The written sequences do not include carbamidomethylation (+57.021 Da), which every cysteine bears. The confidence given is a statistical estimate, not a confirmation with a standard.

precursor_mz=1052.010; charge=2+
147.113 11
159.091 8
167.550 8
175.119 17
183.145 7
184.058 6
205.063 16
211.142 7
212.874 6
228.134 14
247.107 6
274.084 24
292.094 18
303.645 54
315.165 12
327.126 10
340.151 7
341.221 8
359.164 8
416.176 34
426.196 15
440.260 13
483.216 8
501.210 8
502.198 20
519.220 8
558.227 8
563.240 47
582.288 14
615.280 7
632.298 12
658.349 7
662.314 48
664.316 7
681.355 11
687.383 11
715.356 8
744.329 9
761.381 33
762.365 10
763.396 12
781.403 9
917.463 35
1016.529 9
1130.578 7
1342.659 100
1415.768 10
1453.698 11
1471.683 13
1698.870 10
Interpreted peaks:
147.113,y1
205.063,b2
228.134,LN internal
274.084,b3-H2O
292.094,b3
315.165,SLN internal
327.126,PDN internal
416.176,y4
426.196,PDNV internal
483.216,PDNVG internal
501.210,b5-H2O
502.198,b5-NH3
519.220,b5
563.240,y5
582.288,PDNVGV internal
615.280,b6-NH3
632.298,b6
662.314,y6
744.329,b7-NH3
761.381,y7
917.463,y9
1016.529,y10
1130.578,y11
1342.659,y13
1453.698,y14-H2O
1471.683,y14
Best match: GM[+15.9949]SLNLEPDNVGVVVFGN[-17.0265]DK
Assignment confidence: 0.70
Other possibilities: something unlisted (confidence 0.30)
Neutral mass: 2102.005 Da

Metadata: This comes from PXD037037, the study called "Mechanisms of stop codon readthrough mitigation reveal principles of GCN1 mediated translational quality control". The study covers Caenorhabditis elegans and Homo sapiens. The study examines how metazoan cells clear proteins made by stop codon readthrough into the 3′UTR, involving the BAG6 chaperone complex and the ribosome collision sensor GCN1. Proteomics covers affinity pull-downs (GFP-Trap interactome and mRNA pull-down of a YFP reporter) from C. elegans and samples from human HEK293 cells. Proteolysis: trypsin. Measured on Q Exactive HF (HCD).